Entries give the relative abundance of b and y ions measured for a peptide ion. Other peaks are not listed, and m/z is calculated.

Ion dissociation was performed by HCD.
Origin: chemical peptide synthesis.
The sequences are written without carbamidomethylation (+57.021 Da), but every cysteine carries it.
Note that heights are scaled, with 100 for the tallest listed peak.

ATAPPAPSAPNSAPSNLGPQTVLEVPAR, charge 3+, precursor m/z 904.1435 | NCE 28
(1166.65,100) y11
(343.21,80) y3
(1109.63,63) y10
(684.40,51) y6
(442.28,41) y4
(1133.56,41) b13
(789.44,39) y15++
(555.32,29) y10++
(764.39,29) b9
(884.52,29) y8
(509.27,27) b6
(175.12,25) y1
(571.32,25) y5
(783.47,18) y7
(1101.58,18) y22++
(1577.86,12) y15
(974.02,10) y19++
(1279.74,10) y12
(861.45,8) b10
(1393.78,8) y13

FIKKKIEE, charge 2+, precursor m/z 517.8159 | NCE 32
(774.47,100) y6
(444.29,58) b7++
(646.38,38) y5
(387.74,30) y6++
(261.16,14) b2
(887.57,12) b7
(148.06,11) y1
(758.53,10) b6
(645.44,8) b5
(277.10,6) y2
(517.35,4) b4
(390.19,3) y3
(379.77,2) b6++
(389.25,1) b3

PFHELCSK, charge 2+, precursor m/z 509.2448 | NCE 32
(387.18,100) y6++
(773.36,79) y6
(636.30,50) y5
(460.72,37) y7++
(507.26,35) y4
(920.43,35) y7
(234.14,33) y2
(147.11,29) y1
(394.18,20) y3
(245.13,17) b2
(382.19,13) b3
(871.38,11) b7
(511.23,9) b4
(624.31,7) b5
(784.34,5) b6
(392.68,2) b6++

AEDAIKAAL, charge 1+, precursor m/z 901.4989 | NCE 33
(387.15,100) b4
(316.11,47) b3
(699.37,46) b7
(402.27,44) y4
(500.24,27) b5
(770.40,22) b8
(201.09,13) b2
(628.33,7) b6
(515.36,5) y5
(586.39,3) y6

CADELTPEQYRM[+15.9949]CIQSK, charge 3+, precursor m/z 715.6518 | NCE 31
(728.34,100) y11++
(778.86,80) y12++
(232.08,63) b2
(347.10,58) b3
(957.44,58) y15++
(835.41,42) y13++
(476.14,29) b4
(234.14,26) y2
(899.93,24) y14++
(992.96,14) y16++
(362.20,13) y3
(1455.67,13) y11
(147.11,10) y1
(615.29,7) y9++
(551.26,4) y8++
(589.23,4) b5
(635.32,3) y5
(1229.58,3) y9
(475.29,2) y4
(679.81,2) y10++
(938.45,2) y7

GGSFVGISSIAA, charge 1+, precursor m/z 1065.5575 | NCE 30
(505.24,100) b6
(448.22,93) b5
(349.15,87) b4
(618.32,87) b7
(705.36,47) b8
(792.39,33) b9

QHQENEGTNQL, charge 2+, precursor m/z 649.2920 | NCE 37
(266.12,100) b2
(394.18,49) b3
(823.33,41) b7
(637.27,33) b5
(924.38,30) b8
(523.23,29) b4
(766.31,27) b6
(132.10,26) y1
(260.16,23) y2
(1038.42,16) b9
(374.20,11) y3
(383.66,10) b6++

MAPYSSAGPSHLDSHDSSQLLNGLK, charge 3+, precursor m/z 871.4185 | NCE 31
(1075.53,100) y21++
(952.98,59) y18++
(1157.06,38) y22++
(988.50,34) y19++
(1032.01,34) y20++
(924.47,26) y17++
(431.26,25) y4
(1205.59,25) y23++
(544.35,23) y5
(959.55,23) y9
(317.22,22) y3
(1074.58,22) y10
(147.11,21) y1
(203.08,19) b2
(1413.70,16) y13
(649.84,15) y12++
(657.43,14) y6
(832.42,14) y15++
(1298.67,12) y12
(1211.64,11) y11
(1526.78,8) y14
(300.14,7) b3
(606.32,7) y11++
(260.20,5) y2
(707.35,4) y13++
(763.89,4) y14++
(785.49,4) y7
(875.94,4) y16++
(600.28,3) b12++

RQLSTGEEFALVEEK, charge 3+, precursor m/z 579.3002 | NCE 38
(901.44,100) b8
(772.39,87) b7
(504.27,60) y4
(643.35,57) b6
(688.39,57) y6
(617.35,53) y5
(276.16,44) y2
(405.20,38) y3
(147.11,32) y1
(586.33,28) b5
(835.46,27) y7
(398.25,24) b3
(285.17,18) b2
(485.28,18) b4
(1119.54,9) b10
(964.50,8) y8
(1048.51,8) b9
(451.22,4) b8++
(386.70,2) b7++
(524.76,2) b9++
(547.27,2) y9++
(1232.63,2) b11
(322.18,1) b6++

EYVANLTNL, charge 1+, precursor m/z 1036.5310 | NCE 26
(690.35,100) b6
(791.39,37) b7
(577.26,31) b5
(293.11,25) b2
(392.18,22) b3
(347.19,21) y3
(463.22,16) b4
(905.44,15) b8
(744.43,14) y7
(460.28,9) y4
(246.14,8) y2